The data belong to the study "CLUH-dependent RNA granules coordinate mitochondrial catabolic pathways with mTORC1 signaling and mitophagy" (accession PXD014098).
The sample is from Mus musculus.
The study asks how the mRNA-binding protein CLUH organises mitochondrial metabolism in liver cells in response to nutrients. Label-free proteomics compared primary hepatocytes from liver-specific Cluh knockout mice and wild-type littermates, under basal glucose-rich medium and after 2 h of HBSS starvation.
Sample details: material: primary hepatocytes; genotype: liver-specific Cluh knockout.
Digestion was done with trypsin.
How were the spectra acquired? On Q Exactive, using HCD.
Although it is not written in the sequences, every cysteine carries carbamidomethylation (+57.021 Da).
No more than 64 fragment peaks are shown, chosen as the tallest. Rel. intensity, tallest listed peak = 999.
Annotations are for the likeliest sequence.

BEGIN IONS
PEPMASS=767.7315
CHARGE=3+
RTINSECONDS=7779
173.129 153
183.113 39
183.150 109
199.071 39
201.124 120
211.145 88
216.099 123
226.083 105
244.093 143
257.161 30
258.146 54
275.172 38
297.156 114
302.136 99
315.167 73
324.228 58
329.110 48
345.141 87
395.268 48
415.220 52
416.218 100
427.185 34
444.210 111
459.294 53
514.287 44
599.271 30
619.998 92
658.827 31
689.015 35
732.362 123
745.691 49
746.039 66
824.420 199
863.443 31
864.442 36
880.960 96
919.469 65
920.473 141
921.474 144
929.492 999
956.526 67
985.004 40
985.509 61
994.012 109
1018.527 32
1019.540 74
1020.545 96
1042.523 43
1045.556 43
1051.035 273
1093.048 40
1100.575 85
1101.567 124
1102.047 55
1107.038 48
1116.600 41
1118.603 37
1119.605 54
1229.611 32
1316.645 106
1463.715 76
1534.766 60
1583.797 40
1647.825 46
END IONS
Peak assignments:
275.17 y2
459.29 y4
956.53 y8
1100.58 y10
1229.61 y11
1316.65 y12
658.83 y12^2
1463.72 y13
732.36 y13^2
1534.77 y14
1647.83 y15
824.42 y15^2
880.96 y16^2
929.49 y17^2
994.01 y18^2
1051.04 y19^2
1101.57 y20^2
201.12 b2
315.17 b3
444.21 b4
864.44 b16^2
257.16 y2-18
258.15 y2-17
985.00 y18-18^2
1042.52 y19-17^2
1093.05 y20-17^2
183.11 b2-18
297.16 b3-18
427.19 b4-17
173.13 a2
416.22 a4
183.15 internal-PI-28
211.15 internal-PI
216.10 internal-TN
226.08 internal-NE-18
244.09 internal-NE
324.23 internal-PIL
345.14 internal-TNE
395.27 internal-PILA
985.51 y18-18^2 isotope
Proposed peptide: VTNEPILAFSQ[Deamidated]GSPERDALQK
Est. probability: 98%
Also possible: none found
Modifications: deamidation on Q11
Molecular formula: C100H161N27O35
Error: +3.4 ppm
Intensity explained: 75%
Cleavages seen: 15 of 20
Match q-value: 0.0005
Protein: Delta-1-pyrroline-5-carboxylate dehydrogenase, mitochondrial (Aldh4a1, Q8CHT0)
Location: 31-51
Neutral mass: 2300.173 Da